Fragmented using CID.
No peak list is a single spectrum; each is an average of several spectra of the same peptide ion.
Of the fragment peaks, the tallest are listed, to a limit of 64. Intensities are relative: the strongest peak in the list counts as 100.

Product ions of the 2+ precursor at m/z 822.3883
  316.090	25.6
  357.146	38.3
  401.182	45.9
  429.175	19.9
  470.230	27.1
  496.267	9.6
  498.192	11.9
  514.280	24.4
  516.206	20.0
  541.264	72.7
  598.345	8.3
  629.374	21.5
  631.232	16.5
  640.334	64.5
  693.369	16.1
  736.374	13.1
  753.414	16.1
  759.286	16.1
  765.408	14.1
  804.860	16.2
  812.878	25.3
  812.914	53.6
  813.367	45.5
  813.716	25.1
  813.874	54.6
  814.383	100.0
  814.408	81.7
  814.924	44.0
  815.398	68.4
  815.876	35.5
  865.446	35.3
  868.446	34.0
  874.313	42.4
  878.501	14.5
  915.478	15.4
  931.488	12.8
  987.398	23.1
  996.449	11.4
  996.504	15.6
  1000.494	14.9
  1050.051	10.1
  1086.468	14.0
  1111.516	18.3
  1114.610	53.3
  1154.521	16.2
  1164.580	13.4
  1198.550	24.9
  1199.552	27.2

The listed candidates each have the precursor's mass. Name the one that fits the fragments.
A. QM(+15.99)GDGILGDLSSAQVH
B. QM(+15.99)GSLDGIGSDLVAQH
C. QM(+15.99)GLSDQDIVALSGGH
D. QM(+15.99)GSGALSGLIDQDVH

Answer: C (QM(+15.99)GLSDQDIVALSGGH).

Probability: 99%
Assigned peaks: 316.090 [b3-NH3], 357.146 [y4], 429.175 [b4-NH3], 470.230 [y5], 516.206 [b5-NH3], 541.264 [y6], 631.232 [b6-NH3], 640.334 [y7], 753.414 [y8], 759.286 [b7-NH3], 813.367 [precursor-H2O^2], 813.874 [precursor-NH3^2], 814.383 [precursor-NH3^2 M+1], 868.446 [y9], 874.313 [b8-NH3], 987.398 [b9-NH3], 996.504 [y10], 1086.468 [b10-NH3], 1111.516 [y11], 1198.550 [y12], 1199.552 [y12 M+1]